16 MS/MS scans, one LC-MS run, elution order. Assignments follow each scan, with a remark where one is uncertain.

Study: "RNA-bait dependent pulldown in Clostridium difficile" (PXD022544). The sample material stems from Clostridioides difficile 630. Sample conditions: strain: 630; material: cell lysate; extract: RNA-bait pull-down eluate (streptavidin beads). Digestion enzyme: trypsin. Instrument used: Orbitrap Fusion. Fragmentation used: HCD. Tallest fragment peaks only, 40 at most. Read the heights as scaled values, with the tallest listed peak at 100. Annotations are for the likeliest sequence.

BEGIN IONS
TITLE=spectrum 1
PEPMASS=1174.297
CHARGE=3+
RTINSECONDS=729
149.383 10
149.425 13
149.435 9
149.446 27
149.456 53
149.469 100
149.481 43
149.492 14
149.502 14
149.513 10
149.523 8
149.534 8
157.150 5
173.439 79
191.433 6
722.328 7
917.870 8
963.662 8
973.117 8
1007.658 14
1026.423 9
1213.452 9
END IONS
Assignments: no assignments
Candidates, best first: no peptide assigned

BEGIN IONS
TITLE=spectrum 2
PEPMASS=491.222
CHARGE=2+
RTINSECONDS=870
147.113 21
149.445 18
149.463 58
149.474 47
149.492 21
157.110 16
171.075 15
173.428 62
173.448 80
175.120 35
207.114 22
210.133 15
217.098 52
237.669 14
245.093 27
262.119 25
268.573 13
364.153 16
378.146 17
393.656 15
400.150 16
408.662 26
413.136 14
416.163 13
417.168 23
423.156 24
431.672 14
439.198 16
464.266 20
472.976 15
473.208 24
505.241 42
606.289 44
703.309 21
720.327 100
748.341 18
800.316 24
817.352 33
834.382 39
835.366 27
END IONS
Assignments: y1-H2O = 157.110; y1 = 175.120; b2-NH3 = 245.093; b2 = 262.119; y4 = 505.241; y5 = 606.289; y6-NH3 = 703.309; y6 = 720.327; y7-NH3 = 817.352; y7 = 834.382
Candidates, best first:
#1 FNNTSNER (good)

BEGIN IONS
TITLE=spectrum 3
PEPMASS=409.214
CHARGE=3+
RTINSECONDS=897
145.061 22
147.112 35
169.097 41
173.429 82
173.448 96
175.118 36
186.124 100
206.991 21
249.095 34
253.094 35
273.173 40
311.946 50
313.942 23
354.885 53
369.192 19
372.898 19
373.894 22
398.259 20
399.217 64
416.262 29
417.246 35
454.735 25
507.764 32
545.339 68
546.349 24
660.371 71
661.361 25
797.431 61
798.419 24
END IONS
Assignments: y1 = 147.112; a2 = 186.124; y4++ = 273.173; y6++ = 399.217; y7-NH3++ = 454.735; y4 = 545.339; y5 = 660.371; y6 = 797.431
Candidates, best first:
#1 NVSQHDLREK (good)

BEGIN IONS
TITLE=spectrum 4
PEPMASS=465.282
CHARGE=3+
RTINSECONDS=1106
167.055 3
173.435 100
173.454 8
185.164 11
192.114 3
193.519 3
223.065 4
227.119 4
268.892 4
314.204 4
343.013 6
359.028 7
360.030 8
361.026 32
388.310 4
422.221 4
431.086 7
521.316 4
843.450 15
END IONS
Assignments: no assignments
Candidates, best first: unknown

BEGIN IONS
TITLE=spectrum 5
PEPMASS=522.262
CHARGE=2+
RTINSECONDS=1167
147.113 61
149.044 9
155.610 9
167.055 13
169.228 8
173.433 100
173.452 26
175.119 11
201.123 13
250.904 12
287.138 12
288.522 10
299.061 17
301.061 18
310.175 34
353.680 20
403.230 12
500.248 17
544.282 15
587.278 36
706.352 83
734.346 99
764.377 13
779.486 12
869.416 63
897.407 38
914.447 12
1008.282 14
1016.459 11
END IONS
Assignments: y1 = 147.113; a2 = 201.123; y2 = 310.175; b4 = 500.248; y4 = 544.282; b5 = 587.278; a6 = 706.352; b6 = 734.346; a7 = 869.416; b7 = 897.407
Candidates, best first:
#1 VERDSFYK (fair)

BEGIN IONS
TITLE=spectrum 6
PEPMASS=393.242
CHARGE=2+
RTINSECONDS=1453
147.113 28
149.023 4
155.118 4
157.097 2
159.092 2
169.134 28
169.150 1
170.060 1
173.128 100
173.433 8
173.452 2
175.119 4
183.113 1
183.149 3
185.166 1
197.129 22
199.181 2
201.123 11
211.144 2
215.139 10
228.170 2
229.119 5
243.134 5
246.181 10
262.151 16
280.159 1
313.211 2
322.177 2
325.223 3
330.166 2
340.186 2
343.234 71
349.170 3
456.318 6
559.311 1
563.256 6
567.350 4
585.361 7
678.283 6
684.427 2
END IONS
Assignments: y1 = 147.113; int. PV-CO = 169.134; a2 = 173.128; b2-H2O = 183.113; int. IP-CO = 183.149; int. PV = 197.129; b2 = 201.123; int. IP = 211.144; int. EI-CO = 215.139; y2-H2O = 228.170; int. VE = 229.119; int. EI = 243.134; y2 = 246.181; int. EIP-H2O = 322.177; y3-H2O = 325.223; b3 = 330.166; int. EIP = 340.186; y3 = 343.234; y4 = 456.318; y5-H2O = 567.350; y5 = 585.361; y6 = 684.427
Candidates, best first:
#1 TVEIPVK (good)

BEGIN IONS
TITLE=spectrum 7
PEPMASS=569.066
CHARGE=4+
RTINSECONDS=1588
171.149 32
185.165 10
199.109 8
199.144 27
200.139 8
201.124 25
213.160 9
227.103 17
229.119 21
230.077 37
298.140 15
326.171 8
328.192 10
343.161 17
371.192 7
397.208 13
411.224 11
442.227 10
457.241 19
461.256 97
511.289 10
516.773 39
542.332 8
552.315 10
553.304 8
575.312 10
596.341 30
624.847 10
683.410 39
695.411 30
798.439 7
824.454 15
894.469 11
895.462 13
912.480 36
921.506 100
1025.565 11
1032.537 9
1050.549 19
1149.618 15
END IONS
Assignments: no assignments
Candidates, best first: not identified
Several fragments fit a peptide of similar m/z: KAQELINNIVVEPEVGKTYK, 4+, precursor 568.82. Ions: b2 = 200.139; y3 = 411.224; b4 = 457.241; y5 = 596.341; b6 = 683.410; y6 = 695.411; y7 = 824.454; y8 = 921.506; y9 = 1050.549; y10 = 1149.618

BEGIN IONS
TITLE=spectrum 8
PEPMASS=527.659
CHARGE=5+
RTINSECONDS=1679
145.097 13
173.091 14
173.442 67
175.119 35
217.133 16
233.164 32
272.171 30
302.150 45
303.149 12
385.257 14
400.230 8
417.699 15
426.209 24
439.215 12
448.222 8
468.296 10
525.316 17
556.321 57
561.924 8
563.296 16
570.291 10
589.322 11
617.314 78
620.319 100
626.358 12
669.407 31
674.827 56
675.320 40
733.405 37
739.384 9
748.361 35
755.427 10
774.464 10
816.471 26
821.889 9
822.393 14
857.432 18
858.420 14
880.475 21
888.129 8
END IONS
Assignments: y1 = 175.119; b8-H2O++ = 439.215; b8++ = 448.222; b10++ = 570.291; y9++ = 617.314; y10++ = 674.827; y11++ = 748.361; y12++ = 821.889; y12++ isotope = 822.393; y6 = 857.432
Candidates, best first:
#1 KEEGGRHTPFFDGYRPQFYFR (good)

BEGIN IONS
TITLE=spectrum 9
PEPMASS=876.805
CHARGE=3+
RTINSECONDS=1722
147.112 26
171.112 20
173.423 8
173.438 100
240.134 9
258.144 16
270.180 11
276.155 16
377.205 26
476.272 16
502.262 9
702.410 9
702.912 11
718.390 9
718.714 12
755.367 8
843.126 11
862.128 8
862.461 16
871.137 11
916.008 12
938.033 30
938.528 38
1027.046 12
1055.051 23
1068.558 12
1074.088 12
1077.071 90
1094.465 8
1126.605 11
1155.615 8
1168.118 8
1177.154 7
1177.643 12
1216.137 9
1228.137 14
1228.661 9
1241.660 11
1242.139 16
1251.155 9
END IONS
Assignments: y1 = 147.112; a2 = 171.112; y2-H2O = 258.144; int. GVI = 270.180; y2 = 276.155; y3 = 377.205; y4 = 476.272; b13++ = 702.410; b13++ isotope = 702.912; y23+++ = 843.126; precursor-NH3+++ = 871.137; b18++ = 938.033; b18++ isotope = 938.528; b20-NH3++ = 1068.558; b20++ = 1077.071; b21++ = 1126.605; b22-H2O++ = 1168.118; b23++ = 1241.660
Candidates, best first:
#1 TPGNIVAIRPLRDGVISDYDVTEK (good)

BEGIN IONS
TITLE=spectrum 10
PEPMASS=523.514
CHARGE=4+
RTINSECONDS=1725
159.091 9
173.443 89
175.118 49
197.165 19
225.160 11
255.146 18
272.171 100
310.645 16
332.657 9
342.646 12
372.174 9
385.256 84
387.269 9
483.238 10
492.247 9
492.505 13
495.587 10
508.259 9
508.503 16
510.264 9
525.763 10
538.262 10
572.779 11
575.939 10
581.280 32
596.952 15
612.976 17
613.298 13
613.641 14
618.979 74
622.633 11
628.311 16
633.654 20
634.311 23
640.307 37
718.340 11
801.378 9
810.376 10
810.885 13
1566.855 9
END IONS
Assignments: no assignments
Candidates, best first: no peptide assigned

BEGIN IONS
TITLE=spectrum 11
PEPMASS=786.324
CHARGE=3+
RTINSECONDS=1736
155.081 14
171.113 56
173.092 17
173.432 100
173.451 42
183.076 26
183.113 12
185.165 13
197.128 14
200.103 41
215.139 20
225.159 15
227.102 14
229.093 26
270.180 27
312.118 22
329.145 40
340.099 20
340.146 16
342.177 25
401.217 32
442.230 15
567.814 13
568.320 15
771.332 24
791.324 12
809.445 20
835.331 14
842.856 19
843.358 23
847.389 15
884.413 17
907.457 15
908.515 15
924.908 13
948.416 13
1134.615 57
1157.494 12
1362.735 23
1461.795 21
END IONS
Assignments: no assignments
Candidates, best first: no confident match

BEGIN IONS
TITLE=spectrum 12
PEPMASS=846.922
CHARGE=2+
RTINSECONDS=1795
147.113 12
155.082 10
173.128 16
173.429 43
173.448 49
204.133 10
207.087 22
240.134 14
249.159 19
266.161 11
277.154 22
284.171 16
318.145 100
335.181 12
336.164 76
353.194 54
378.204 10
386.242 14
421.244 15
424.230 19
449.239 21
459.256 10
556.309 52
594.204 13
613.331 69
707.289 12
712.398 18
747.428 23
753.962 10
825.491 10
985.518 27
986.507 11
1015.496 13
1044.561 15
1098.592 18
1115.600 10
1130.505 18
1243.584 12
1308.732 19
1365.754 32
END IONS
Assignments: no assignments
Candidates, best first: no confident match

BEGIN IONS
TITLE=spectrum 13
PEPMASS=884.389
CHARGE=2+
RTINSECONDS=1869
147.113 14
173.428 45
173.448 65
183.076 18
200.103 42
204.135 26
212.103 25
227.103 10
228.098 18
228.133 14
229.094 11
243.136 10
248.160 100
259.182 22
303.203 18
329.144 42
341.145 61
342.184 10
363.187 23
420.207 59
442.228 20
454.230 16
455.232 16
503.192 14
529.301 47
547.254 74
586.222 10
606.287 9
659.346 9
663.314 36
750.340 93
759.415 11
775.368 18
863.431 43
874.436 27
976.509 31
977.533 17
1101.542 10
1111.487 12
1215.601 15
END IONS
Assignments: no assignments
Candidates, best first: no peptide assigned

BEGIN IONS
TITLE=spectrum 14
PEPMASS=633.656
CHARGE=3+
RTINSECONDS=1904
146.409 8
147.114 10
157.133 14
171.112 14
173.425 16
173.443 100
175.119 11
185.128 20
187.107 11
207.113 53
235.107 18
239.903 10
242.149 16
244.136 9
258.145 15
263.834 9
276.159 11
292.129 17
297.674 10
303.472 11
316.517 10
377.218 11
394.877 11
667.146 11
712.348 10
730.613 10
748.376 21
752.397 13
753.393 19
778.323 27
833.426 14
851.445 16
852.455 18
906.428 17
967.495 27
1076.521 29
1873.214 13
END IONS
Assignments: y1 = 147.114; a2 = 207.113; b2 = 235.107; int. AGI = 242.149; y2-H2O = 258.145; y2 = 276.159; b3 = 292.129; y13++ = 712.348; y7 = 778.323; y8 = 906.428; y10 = 1076.521
Candidates, best first:
#1 YAGIASFLGLKGNSDEEK (good)

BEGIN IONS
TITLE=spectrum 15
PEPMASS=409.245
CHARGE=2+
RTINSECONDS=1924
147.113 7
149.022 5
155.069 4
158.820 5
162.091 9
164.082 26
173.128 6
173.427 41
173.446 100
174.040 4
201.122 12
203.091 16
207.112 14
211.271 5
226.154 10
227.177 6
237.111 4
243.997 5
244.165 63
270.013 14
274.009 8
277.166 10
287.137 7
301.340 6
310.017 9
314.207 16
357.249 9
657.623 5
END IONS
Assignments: y1 = 147.113; y2-H2O = 226.154; b2 = 227.177; y2 = 244.165; b3 = 314.207; y3 = 357.249
Candidates, best first:
#1 LLSM(ox)LPK (fair)

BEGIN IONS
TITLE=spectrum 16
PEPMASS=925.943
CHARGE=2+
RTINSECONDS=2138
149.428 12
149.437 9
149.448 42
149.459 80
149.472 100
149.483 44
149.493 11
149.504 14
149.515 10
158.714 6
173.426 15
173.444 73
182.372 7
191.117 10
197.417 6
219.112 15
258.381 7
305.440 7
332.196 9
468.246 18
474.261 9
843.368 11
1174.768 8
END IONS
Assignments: no assignments
Candidates, best first: no confident match